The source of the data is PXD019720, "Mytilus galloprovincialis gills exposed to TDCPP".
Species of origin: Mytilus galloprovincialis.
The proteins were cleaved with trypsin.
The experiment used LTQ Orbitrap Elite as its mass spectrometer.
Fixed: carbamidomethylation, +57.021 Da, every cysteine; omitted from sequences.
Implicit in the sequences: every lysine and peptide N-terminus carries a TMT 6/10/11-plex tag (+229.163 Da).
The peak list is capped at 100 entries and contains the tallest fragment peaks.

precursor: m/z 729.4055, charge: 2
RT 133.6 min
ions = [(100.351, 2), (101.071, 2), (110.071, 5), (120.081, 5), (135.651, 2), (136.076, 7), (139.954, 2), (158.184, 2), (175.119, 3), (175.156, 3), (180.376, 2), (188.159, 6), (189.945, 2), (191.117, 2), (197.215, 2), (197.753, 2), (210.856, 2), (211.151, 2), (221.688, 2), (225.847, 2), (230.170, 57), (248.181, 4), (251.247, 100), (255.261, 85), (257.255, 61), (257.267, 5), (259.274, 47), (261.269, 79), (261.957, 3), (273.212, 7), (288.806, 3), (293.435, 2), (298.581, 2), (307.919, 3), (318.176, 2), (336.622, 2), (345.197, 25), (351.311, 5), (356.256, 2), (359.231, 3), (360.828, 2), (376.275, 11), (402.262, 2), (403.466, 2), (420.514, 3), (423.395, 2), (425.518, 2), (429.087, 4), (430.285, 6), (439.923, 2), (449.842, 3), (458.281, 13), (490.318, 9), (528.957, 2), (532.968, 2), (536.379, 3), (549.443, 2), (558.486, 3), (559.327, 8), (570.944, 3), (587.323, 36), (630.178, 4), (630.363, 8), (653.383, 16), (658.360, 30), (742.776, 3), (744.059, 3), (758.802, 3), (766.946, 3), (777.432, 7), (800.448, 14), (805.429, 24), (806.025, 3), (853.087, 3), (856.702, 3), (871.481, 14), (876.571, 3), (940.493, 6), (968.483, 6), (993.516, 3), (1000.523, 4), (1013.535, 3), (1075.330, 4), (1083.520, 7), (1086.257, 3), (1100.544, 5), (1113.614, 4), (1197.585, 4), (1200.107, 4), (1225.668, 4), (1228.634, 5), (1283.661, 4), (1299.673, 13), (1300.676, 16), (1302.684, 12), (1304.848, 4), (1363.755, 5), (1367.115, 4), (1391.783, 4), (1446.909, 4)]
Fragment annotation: y1 at 376.28, y2 at 490.32, y3 at 653.38, y4 at 800.45, y5 at 871.48, y6 at 1000.52, y7 at 1113.61, b1 at 345.20, b2 at 458.28, b3 at 587.32, b4 at 658.36, b5 at 805.43, b6 at 968.48, a2 at 430.29, a3 at 559.33, a4 at 630.36, a5 at 777.43, a6 at 940.49, Imm-F at 120.08, Imm-Y at 136.08, tag ion at 230.17
Call: DLEAFYNK
Assignment confidence: 99%
Mods: only the fixed ones
Formula: C62[13C]8H106N12[15N]2O19
Theoretical neutral mass: 1456.7968 Da
Error: -0.2 ppm
Backbone bonds with an ion: 7 of 7
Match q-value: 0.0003
Protein match: Uncharacterized protein (MGAL_10B010213, A0A8B6DEU3)
Stretches of unproven order: none